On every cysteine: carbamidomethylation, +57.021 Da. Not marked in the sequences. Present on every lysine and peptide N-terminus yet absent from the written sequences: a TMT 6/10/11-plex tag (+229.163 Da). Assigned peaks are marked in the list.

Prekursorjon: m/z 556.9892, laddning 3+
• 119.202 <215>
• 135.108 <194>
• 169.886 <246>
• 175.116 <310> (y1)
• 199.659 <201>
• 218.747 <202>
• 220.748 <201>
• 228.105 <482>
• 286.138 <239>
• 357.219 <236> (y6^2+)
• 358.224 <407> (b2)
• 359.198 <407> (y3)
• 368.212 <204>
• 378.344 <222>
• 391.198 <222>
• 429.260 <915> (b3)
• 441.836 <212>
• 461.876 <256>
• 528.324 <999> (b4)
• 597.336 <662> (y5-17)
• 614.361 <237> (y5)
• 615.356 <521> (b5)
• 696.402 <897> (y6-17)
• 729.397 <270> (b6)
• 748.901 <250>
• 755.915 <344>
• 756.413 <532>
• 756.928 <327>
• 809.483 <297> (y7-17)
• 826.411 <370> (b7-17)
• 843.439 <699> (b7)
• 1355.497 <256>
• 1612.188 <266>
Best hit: GAAVSNNIVVRPSR (confidence 99%)
PTMs: only the fixed ones | Calculated monoisotopic mass: 1667.9634 Da | Precursor mass error: -10.5 ppm | Share of listed intensity explained: 59% | From protein: Neuronal cell adhesion molecule (Nrcam, Q810U4) | Organism: Mus musculus | Residues whose order the peaks leave open: G1-A2, V10-R11, P12-S13

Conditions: Species: Mus musculus. The study tests whether sitagliptin, an antidiabetic drug, reduces L-dopa-induced dyskinesia in a mouse model of Parkinson's disease made by unilateral 6-OHDA lesion. Lesioned mice received L-dopa with vehicle or with sitagliptin for 11 days, and striatal proteomes were compared by TMT 11-plex labelling with high-pH fractionation. The sample: run type: fraction series; material: striatum; mixed conditions: vehicle + L-dopa and sitagliptin + L-dopa; fraction: fraction 07. Digestion of the proteins employed trypsin. Instrument: Orbitrap Exploris 240; fragmentation: HCD.